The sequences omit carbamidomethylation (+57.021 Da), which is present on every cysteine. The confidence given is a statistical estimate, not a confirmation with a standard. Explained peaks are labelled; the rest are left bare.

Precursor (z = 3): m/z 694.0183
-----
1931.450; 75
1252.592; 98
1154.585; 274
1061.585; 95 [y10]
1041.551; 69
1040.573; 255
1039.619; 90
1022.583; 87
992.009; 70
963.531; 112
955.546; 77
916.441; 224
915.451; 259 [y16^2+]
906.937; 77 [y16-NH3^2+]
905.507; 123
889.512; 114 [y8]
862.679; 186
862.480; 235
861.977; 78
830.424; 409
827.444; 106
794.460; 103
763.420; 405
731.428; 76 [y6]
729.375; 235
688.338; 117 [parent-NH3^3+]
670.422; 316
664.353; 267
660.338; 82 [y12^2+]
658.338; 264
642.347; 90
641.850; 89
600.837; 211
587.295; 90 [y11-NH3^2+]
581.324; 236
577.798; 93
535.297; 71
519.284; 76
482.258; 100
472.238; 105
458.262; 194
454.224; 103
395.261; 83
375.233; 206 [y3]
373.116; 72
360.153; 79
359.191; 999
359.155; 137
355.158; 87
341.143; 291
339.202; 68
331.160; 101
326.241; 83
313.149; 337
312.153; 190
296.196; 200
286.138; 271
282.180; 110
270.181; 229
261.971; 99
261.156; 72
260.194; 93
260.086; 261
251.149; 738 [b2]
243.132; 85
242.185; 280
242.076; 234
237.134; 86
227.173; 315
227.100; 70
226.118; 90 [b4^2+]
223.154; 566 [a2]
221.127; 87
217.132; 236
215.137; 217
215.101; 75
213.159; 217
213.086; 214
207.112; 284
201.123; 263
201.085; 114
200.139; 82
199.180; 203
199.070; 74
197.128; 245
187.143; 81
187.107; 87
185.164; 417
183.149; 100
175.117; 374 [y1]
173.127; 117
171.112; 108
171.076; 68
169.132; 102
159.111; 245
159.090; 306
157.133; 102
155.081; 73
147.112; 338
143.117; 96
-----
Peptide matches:
- HLAEFYEEATGTKLDSIR, probability 90%
Mods: none
Theoretical neutral mass: 2079.0273 Da
Precursor mass error: +2.8 ppm
Explained intensity: 16%
Cleavages seen: 8 of 17
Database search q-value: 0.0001
Protein match: Glutaminyl-peptide cyclotransferase (TRIADDRAFT_20276, B3RJS8)
Neutral mass: 2079.033 Da
Probably co-isolated: GDSVILVLKNPLTAAEVPDK, 3+, precursor 693.73. Ions: y1 147.112, b3 260.086, b4 359.155, y3 359.191, b5 472.238, y6 658.338, y7 729.375, y8 830.424

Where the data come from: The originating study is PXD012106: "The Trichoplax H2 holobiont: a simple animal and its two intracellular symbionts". In terms of species, the sample is from Trichoplax sp. H2. Recorded for this sample: material: whole animals. Protease used: trypsin. The instrument was Q Exactive, and the fragmentation method was HCD.